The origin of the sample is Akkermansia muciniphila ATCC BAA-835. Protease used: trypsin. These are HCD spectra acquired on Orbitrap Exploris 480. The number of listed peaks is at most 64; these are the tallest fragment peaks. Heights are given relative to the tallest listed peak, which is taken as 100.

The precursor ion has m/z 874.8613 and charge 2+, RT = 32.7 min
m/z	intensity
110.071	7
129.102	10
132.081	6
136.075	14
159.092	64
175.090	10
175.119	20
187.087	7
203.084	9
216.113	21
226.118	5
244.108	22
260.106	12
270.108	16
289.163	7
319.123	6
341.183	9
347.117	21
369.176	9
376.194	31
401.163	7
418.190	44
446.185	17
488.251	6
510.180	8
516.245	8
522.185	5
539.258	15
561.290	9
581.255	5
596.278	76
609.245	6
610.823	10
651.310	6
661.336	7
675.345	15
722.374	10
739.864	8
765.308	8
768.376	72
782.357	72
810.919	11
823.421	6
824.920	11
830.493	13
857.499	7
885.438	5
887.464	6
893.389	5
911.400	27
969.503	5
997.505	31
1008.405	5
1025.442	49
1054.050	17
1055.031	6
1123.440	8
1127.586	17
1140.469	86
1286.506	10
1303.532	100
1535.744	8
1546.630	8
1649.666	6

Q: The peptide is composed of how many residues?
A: The peptide has 14 residues.

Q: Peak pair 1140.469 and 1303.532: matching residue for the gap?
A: The match is tyrosine (Y): gap 163.063, residue mass 163.063.

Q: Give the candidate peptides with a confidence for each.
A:
  VCGWYDNEWGYSNR, 99%

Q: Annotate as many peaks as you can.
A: 175.119 = y1 +R, 289.163 = y2 +N, 376.194 = y3 +S, 539.258 = y4 +Y, 596.278 = y5 +G, 782.357 = y6 +W, 911.400 = y7 +E, 1025.442 = y8 +N, 1140.469 = y9 +D, 1303.532 = y10 +Y, 1546.630 = y12 +GW, 203.084 = b2 +VC, 260.106 = b3 +G, 446.185 = b4 +W, 609.245 = b5 +Y, 893.389 = y7-H2O, 1123.440 = y9-NH3, 1286.506 = y10-NH3, 765.308 = y12-NH3²⁺, 175.090 = a2, 418.190 = a4, 581.255 = a5, 216.113 = GW-CO internal, 244.108 = GW internal, 347.117 = CGW internal, 510.180 = CGWY internal, 522.185 = YDNE internal, 136.075 = immonium Y, 159.092 = immonium W